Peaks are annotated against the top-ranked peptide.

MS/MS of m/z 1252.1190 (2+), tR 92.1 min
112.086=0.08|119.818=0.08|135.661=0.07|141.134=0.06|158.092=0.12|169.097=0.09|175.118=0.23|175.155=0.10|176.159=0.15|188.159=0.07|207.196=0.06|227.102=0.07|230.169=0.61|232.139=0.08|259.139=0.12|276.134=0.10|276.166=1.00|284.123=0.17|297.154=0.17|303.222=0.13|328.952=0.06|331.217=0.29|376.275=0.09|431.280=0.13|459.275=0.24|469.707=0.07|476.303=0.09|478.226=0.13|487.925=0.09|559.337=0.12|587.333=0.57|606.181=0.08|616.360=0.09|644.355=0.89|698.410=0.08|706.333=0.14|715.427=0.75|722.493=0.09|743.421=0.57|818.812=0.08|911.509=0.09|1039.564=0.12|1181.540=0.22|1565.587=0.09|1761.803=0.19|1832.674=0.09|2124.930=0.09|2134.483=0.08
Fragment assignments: y1 +R 175.118; y2 +T 276.166; y4 +SD 478.226; y6 +VE 706.333; y10 1181.540; b1 +(+229.16)-T 331.217; b2 +Q 459.275; b3 +Q 587.333; b4 +G 644.355; b5 +V 743.421; b7 +PA 911.509; b8 +Q 1039.564; y1-NH3 158.092; y2-NH3 259.139; a1 303.222; a2 431.280; a3 559.337; a4 616.360; a5 715.427; PA internal 169.097; FQ internal 276.134; PAD internal 284.123; PAQ internal 297.154; immonium R-NH3 112.086; tag ion 230.169
Rank 1: (+229.16)-TQQGVPAQPADFQAEVESDTR
Conf.: 0.99
Runners-up: none close
Chemical formula: C103[13C]4H168N29[15N]O39; Calculated monoisotopic mass: 2502.2189 Da; Precursor error: +1.8 ppm; Intensity explained: 78%; Bond coverage: 12 of 20; Protein: Receptor-type tyrosine-protein phosphatase F (PTPRF, P10586); Position in protein: 507-527; Organism: Homo sapiens; Neutral mass: 2502.223 Da

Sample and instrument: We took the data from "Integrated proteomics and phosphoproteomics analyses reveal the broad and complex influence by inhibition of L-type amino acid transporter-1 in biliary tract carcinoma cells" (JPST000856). The material is from Homo sapiens. Conditions of this sample: strain: KKU-100; material: biliary tract cancer cells; extract: whole proteome. The protease here was trypsin. For these measurements the instrument was Q Exactive.